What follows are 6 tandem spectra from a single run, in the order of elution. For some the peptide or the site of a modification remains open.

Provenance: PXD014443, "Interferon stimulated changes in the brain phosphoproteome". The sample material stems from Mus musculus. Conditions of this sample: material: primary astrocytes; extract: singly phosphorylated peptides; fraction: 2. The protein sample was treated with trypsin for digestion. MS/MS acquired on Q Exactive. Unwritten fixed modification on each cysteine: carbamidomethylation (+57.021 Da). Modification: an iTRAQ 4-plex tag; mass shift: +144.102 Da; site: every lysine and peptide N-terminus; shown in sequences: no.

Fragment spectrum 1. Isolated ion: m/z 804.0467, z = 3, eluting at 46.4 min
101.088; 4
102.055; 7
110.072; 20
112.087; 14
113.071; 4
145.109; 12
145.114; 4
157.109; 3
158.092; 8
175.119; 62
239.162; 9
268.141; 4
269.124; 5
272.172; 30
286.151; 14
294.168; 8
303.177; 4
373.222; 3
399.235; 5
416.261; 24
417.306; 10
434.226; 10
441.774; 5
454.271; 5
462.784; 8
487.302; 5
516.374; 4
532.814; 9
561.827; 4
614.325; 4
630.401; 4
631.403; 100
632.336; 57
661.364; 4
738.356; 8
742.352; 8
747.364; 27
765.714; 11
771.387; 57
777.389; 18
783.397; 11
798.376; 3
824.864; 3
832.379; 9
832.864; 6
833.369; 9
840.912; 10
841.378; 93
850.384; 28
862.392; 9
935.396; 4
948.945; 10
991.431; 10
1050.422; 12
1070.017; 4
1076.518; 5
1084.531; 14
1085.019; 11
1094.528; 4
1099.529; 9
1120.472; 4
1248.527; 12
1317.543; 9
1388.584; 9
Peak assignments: {"y1 +R": 175.119, "y2 +Q": 303.177, "y3 +L": 416.261, "y5 +SE": 632.336, "y6 +D": 747.364, "y7 +D": 862.392, "y8 +E": 991.431, "y9 +E": 1120.472, "y11 +GA": 1248.527, "b1 +K": 417.306, "b2 +V": 516.374, "b3 +D": 631.403, "b5^2 +HR": 462.784, "b12^2": 832.379, "y1-18": 157.109, "y1-17": 158.092, "y2-17": 286.151, "y3-17": 399.235, "y5-18": 614.325, "y12-98": 1317.543, "y13-98": 1388.584, "y15-98^2": 841.378, "b5-17^2": 454.271, "b7-98^2": 532.814, "b10-98^2": 661.364, "b12-98^2": 783.397, "b13-98^2": 840.912, "b15-98^2": 948.945, "parent-98^3": 771.387, "parent-17^3": 798.376, "internal-HR": 294.168, "immonium E": 102.055, "immonium H": 110.072, "immonium R-17": 112.087, "cleaved tag": 145.109}
Sequences that fit:
1. KVDHRAS(+79.97)GAEEDDSELQR, high

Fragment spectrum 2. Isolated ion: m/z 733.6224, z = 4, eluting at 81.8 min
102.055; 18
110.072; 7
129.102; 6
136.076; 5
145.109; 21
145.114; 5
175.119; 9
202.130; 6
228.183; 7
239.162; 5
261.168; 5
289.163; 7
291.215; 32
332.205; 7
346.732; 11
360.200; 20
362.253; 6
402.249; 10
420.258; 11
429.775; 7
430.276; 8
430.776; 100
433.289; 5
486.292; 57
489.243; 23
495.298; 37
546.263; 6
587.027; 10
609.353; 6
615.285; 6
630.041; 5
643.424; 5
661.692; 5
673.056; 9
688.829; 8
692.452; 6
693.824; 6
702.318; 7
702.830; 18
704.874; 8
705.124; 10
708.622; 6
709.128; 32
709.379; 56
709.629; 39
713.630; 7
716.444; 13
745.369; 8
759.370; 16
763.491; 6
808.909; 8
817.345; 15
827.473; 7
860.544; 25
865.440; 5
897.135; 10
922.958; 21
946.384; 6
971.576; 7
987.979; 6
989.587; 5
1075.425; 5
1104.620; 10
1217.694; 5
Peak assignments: {"y1 +K": 291.215, "y2 +E": 420.258, "y3 +K": 692.452, "y3^2": 346.732, "y4 +A": 763.491, "y5 +P": 860.544, "y5^2": 430.776, "y6 +E": 989.587, "y6^2": 495.298, "y7 +D": 1104.620, "y8 +I": 1217.694, "y8^2": 609.353, "y12^3": 587.027, "y13^3 +E": 630.041, "y14^3 +E": 673.056, "b1 +G": 202.130, "b2 +S": 289.163, "b3 +A": 360.200, "b4 +E": 489.243, "b5 +G": 546.263, "y2-18": 402.249, "y6-18": 971.576, "y6-18^2": 486.292, "b6-98": 615.285, "b7-98": 702.318, "b8-98": 817.345, "b9-98": 946.384, "b10-98": 1075.425, "b12-98^2": 702.830, "b13-98^2": 759.370, "b14-98^2": 808.909, "b15-98^2": 865.440, "b16-98^2": 922.958, "a2": 261.168, "a3": 332.205, "parent-98^4": 709.128, "immonium E": 102.055, "cleaved tag": 145.109, "parent-98^4+i": 709.379, "parent-98^4+2i": 709.629}
Sequences that fit:
1. GSAEGS(+79.97)SDEEGKLVIDEPAKEK, medium
2. GSAEGSS(+79.97)DEEGKLVIDEPAKEK, very low

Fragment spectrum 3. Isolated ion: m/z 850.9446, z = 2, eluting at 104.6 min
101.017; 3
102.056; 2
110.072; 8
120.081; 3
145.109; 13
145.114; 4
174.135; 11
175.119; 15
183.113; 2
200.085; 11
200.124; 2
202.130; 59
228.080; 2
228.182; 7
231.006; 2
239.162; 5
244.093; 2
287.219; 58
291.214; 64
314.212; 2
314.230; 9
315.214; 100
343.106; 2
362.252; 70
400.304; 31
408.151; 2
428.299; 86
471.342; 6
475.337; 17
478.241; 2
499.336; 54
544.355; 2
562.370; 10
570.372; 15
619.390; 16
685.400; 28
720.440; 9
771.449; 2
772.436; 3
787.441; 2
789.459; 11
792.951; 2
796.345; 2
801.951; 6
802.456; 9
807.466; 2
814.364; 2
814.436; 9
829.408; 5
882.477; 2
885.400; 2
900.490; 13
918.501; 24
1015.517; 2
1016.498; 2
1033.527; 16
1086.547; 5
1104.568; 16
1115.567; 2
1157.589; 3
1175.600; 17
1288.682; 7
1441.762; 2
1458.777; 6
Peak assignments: {"y1 +K": 291.214, "y2 +A": 362.252, "y3 +I": 475.337, "y4 +S": 562.370, "y5 +G": 619.390, "y6 +T": 720.440, "b1 +G": 202.130, "b2 +I": 315.214, "b3 +L": 428.299, "b4 +A": 499.336, "b5 +A": 570.372, "b6 +D": 685.400, "b7 +E": 814.436, "y4-18": 544.355, "y7-98": 789.459, "y8-98": 918.501, "y9-98": 1033.527, "y10-98": 1104.568, "y11-98": 1175.600, "y12-98": 1288.682, "a1": 174.135, "a2": 287.219, "a3": 400.304, "a4": 471.342, "parent-98^2": 801.951, "immonium E": 102.056, "cleaved tag": 145.109, "parent-98^2+i": 802.456}
Sequences that fit:
1. GILAADES(+79.97)TGSIAK, high

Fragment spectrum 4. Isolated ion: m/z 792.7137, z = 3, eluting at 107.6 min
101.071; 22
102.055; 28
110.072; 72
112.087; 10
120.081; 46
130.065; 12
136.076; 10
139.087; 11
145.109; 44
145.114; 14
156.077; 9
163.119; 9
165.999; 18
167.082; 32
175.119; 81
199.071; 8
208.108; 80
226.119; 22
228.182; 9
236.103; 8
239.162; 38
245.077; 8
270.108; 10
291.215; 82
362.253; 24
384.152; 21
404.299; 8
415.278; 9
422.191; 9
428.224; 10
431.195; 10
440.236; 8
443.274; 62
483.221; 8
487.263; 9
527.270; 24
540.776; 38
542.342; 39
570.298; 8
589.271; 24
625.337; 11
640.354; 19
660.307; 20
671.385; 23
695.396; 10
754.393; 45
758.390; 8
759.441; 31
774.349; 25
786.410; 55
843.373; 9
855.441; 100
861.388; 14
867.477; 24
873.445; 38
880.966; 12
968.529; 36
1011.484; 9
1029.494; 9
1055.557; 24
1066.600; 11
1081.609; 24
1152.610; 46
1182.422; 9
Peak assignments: {"y1 +R": 175.119, "y4 +GAH": 440.236, "y5 +S": 527.270, "y6 +L": 640.354, "y7 +N": 754.393, "y8 +L": 867.477, "y9 +T": 968.529, "y10 +S": 1055.557, "y11 +P": 1152.610, "y12^2 +P": 625.337, "b4": 443.274, "b5 +V": 542.342, "b6 +E": 671.385, "b7 +D": 786.410, "b8 +S": 873.445, "b8-18": 855.441, "b10-98": 1029.494, "a4": 415.278, "internal-ED": 245.077, "immonium E": 102.055, "immonium H": 110.072, "immonium R-17": 112.087, "cleaved tag": 145.109}
Sequences that fit:
1. LGGAVEDSSS(+79.97)PPSTLNLSGAHR, fairly high

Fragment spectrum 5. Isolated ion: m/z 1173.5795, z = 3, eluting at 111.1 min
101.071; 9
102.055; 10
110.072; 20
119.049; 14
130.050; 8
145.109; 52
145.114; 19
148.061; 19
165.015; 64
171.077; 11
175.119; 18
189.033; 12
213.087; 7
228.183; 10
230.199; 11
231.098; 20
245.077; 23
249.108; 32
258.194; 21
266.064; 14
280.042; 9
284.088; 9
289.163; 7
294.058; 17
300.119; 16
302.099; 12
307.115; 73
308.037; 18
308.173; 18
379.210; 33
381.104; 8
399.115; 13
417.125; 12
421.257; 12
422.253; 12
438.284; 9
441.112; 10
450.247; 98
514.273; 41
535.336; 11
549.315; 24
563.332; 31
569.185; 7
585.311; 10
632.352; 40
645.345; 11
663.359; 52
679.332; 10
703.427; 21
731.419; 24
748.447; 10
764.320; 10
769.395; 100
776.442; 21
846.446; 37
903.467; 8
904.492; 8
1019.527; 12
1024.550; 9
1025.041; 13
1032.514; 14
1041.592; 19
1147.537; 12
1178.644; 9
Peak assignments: {"y1 +R": 175.119, "y3 +GG": 289.163, "y5 +PQ": 514.273, "y6 +A": 585.311, "y8 +PS": 769.395, "y9 +K": 1041.592, "y10 +H": 1178.644, "y19^2": 1024.550, "b1 +I": 258.194, "b2 +Y": 421.257, "b3 +Q": 549.315, "b4 +N": 663.359, "b5 +I": 776.442, "b7 +QD": 1019.527, "b4-18": 645.345, "a1": 230.199, "a5": 748.447, "immonium Q": 101.071, "immonium E": 102.055, "immonium H": 110.072, "cleaved tag": 145.109}
Sequences that fit:
1. IYQNIQDGS(+79.97)LDLNAAESGVQHKPSAPQGGR, fairly high

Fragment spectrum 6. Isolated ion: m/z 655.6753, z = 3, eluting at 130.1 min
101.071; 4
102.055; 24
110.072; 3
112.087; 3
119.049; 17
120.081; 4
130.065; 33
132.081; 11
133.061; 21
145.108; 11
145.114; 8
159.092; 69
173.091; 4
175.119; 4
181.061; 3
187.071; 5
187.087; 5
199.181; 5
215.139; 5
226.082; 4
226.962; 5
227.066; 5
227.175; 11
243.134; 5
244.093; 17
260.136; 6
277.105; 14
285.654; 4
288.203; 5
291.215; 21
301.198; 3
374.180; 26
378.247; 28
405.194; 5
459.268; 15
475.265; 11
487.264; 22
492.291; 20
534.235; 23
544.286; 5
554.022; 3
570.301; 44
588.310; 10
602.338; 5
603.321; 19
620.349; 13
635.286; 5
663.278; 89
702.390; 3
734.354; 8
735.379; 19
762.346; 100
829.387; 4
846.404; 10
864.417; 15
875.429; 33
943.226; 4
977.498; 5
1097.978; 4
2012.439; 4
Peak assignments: {"y1 +K": 291.215, "y2 +S": 378.247, "y3 +N": 492.291, "y4 +Q": 620.349, "y5 +D": 735.379, "y6 +E": 864.417, "y7 +L": 977.498, "y9^2 +LL": 602.338, "b2 +ME": 405.194, "b3 +E": 534.235, "b4 +E": 663.278, "b5 +V": 762.346, "b6 +L": 875.429, "y3-17": 475.265, "y4-17": 603.321, "y6-18": 846.404, "a4": 635.286, "a5": 734.354, "internal-LL-28": 199.181, "internal-LE-28": 215.139, "internal-LL": 227.175, "internal-LE": 243.134, "internal-DQ": 244.093, "immonium Q": 101.071, "immonium E": 102.055, "cleaved tag": 145.108}
Sequences that fit:
1. MEEEVLLLEDQNSK, high